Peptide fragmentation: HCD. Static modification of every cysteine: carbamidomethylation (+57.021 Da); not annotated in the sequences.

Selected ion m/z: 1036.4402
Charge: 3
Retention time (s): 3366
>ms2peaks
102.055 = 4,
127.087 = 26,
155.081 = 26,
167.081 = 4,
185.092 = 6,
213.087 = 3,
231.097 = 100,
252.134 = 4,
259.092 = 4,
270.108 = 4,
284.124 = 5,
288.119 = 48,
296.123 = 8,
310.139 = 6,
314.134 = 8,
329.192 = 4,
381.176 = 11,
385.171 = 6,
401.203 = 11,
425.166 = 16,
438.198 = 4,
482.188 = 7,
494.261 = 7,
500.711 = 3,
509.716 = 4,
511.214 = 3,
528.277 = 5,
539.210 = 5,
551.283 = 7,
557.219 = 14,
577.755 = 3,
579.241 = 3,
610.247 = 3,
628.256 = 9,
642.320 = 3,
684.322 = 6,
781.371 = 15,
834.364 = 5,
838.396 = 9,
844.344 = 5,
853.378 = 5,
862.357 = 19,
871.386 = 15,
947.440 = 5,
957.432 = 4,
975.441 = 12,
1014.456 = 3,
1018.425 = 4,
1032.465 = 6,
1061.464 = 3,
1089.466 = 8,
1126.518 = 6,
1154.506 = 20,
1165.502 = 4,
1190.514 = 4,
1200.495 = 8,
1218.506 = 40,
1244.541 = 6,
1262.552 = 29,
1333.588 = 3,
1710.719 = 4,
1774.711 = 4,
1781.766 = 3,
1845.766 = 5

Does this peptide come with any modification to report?
Yes: oxidation on M10.

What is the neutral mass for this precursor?
In daltons, 3106.299, from (m/z − 1.00728) × 3.

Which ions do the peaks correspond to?
231.10 is y2 +PD, 288.12 is y3 +G, 401.20 is y4 +L, 684.32 is y7 +PGE, 781.37 is y8 +P, 838.40 is y9 +G, 1165.50 is y12 +PDD, 1262.55 is y13 +P, 1333.59 is y14 +A, 259.09 is b2 +EE, 528.28 is b4 +LR, 642.32 is b6 +GG, 871.39 is b9 +GGD, 1018.43 is b10 +M(+15.99), 509.72 is b10^2, 1089.47 is b11 +A, 1218.51 is b12 +E, 1774.71 is b18, 1845.77 is b19 +A, 213.09 is y2-18, 270.11 is y3-18, 1244.54 is y13-18, 853.38 is b9-18, 500.71 is b10-18^2, 1154.51 is b12-64, 1200.50 is b12-18, 1710.72 is b18-64, 1781.77 is b19-64, 102.06 is a1, 1061.46 is a11, 1190.51 is a12, 127.09 is internal GP-28, 155.08 is internal GP, 167.08 is internal PS-18, 185.09 is internal PS, 252.13 is internal GPP, 284.12 is internal DAP, 296.12 is internal EPS-18, 310.14 is internal PPD, 314.13 is internal EPS, 381.18 is internal DAPP, 385.17 is internal AEPS, 425.17 is internal PPDD, 482.19 is internal PPDDG, 494.26 is internal PPGEL, 551.28 is internal PPGELG, 557.22 is internal PSEAGD, 579.24 is internal PPDDGP

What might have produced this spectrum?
{"EELRGGGGDM(+15.99)AEPSEAGDAPPDDGPPGELGPD": "99%"}

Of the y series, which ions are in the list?
y2, y3, y4, y7, y8, y9, y12, y13 and y14.